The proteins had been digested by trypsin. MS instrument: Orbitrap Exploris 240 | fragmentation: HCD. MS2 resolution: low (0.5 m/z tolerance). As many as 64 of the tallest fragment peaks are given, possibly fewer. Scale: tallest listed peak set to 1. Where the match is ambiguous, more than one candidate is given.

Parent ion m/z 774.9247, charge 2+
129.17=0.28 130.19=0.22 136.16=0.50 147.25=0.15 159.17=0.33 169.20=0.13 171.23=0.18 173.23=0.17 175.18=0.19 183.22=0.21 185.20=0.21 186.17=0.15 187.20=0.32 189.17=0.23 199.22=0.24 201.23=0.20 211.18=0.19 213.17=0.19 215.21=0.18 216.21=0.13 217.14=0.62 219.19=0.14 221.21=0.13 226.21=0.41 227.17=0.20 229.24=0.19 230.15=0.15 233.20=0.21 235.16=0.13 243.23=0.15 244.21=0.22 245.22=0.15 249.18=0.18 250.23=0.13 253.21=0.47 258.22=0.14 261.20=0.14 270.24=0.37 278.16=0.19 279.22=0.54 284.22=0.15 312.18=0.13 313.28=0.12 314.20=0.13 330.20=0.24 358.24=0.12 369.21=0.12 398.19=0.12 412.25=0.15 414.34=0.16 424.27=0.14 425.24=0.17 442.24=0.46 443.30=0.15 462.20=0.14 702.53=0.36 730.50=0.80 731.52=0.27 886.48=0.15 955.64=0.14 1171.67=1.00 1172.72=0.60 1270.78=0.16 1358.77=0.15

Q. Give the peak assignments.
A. y2 (279.22); b2 (270.24); b6 (730.50); b8 (955.64); b10 (1171.67); b11 (1270.78); y2-H2O (261.20); b2-NH3 (253.21); immonium Y (136.16); b6 isotope (731.52); b10 isotope (1172.72)

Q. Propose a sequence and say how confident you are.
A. LRPLSYPQTDVFL 99%